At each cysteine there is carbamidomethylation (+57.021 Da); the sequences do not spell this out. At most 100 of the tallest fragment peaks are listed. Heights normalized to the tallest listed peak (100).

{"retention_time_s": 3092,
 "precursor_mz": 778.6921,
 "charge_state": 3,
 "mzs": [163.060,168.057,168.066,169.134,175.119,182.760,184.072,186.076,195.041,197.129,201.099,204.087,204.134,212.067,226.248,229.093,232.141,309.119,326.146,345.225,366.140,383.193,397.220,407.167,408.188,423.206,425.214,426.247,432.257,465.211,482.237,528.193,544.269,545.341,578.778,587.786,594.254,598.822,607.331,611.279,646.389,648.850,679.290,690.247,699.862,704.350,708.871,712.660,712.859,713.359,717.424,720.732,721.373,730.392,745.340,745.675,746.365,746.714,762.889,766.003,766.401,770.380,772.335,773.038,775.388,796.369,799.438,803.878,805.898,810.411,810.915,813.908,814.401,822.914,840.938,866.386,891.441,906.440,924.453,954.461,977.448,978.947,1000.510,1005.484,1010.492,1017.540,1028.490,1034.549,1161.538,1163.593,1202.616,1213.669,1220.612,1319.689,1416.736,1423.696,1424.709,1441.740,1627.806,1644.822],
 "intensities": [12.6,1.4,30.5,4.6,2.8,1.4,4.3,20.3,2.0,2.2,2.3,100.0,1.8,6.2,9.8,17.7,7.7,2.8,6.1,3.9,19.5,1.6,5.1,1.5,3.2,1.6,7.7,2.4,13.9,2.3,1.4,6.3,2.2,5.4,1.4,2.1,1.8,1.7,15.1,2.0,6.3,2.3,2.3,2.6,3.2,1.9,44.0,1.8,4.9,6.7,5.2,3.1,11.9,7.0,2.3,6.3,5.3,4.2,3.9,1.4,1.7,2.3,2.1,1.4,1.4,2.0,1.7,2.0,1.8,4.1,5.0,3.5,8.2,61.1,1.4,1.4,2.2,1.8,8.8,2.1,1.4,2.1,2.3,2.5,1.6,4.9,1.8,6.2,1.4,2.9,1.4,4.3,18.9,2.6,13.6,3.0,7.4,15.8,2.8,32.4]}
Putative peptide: NNPVGEN[Glycan:HexNAc2Hex3]ATLSLGR
How sure: 90%
Mods: an N-glycan of composition HexNAc2Hex3 on N7; Formula: C93H156N22O47; Theoretical neutral mass: 2333.0493 Da; Share of listed intensity explained: 63%; Cleavages seen: 12 of 13; Observed mass: 2333.054 Da; Order taken from the database: none
Interpreted peaks:
  204.087 ox HexNAc
  822.914 Y1++
  1644.822 Y1
  168.066 ox HexNAc-2H2O
  186.076 ox HexNAc-H2O
  366.140 ox HexHexNAc
  229.093 b2
  1441.740 Y0
  607.331 y12++
  432.257 y4
  721.373 Y0++
  924.453 Y2++
  232.141 y2
  425.214 b4
  528.193 ox Hex2HexNAc
  646.389 y6
  212.067 b2-NH3
  326.146 b3
  545.341 y5
  717.424 y7
  397.220 a4
  1017.540 y10
  169.134 internal PV-CO
  345.225 y3
  408.188 b4-NH3
  309.119 b3-NH3
  175.119 y1
  1005.484 Y3++
  465.211 b5-NH3
  201.099 a2
  1000.510 y10-NH3
  197.129 internal PV
  611.279 b6
  594.254 b6-NH3
  598.822 y12-NH3++
  383.193 internal PVGE
  1010.492 b10
  482.237 b5

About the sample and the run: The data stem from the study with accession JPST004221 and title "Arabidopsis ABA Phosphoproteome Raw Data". organism=Arabidopsis thaliana. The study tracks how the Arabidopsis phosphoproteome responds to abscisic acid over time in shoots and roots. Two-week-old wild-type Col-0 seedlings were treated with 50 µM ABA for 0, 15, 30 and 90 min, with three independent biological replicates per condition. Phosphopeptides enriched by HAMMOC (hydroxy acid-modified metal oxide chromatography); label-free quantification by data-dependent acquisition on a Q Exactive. Proteolysis was carried out with trypsin. Measured on Q Exactive (HCD).